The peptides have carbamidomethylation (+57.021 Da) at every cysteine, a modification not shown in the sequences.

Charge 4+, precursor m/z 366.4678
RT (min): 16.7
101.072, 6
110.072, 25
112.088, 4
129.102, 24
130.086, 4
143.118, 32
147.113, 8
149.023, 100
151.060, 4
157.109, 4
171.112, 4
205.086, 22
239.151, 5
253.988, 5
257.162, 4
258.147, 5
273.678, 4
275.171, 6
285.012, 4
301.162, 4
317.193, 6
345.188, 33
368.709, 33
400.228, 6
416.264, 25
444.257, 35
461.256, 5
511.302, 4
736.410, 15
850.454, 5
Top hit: RSTVLGLPQHVQK (confidence 99%)
Formula: C64H111N21O18
Theoretical neutral mass: 1461.8416 Da
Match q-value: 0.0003
Source protein: NHS-like protein 3 (NHSL3, Q9P206)
Protein's organism: Homo sapiens
Precursor neutral mass: 1461.842 Da
Order not fixed by the main ion series: R1-T3, L5-L7, P8-Q9, H10-V11
Ions assigned:
101.072, 6 immonium Q
110.072, 25 immonium H
112.088, 4 immonium R-NH3
129.102, 24 y1-H2O
130.086, 4 y1-NH3
143.118, 32 ?
147.113, 8 y1
149.023, 100 ?
151.060, 4 ?
157.109, 4 ?
171.112, 4 ?
205.086, 22 ?
239.151, 5 ?
253.988, 5 ?
257.162, 4 y2-H2O
258.147, 5 y2-NH3
273.678, 4 ?
275.171, 6 y2
285.012, 4 ?
301.162, 4 ?
317.193, 6 a3
345.188, 33 b3
368.709, 33 y6 2+
400.228, 6 ?
416.264, 25 a4
444.257, 35 b4
461.256, 5 ?
511.302, 4 y4
736.410, 15 y6
850.454, 5 ?

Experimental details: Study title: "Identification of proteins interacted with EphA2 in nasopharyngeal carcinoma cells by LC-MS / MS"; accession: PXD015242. The sample derives from Homo sapiens. Sample details: strain: 5-8F nasopharyngeal carcinoma cell line; material: cell lysate; health: nasopharyngeal carcinoma; extract: anti-EphA2 co-immunoprecipitate, SDS-PAGE in-gel tryptic digest. Proteins were proteolysed with trypsin. The peptide ions were fragmented by HCD; the mass spectrometer was Q Exactive.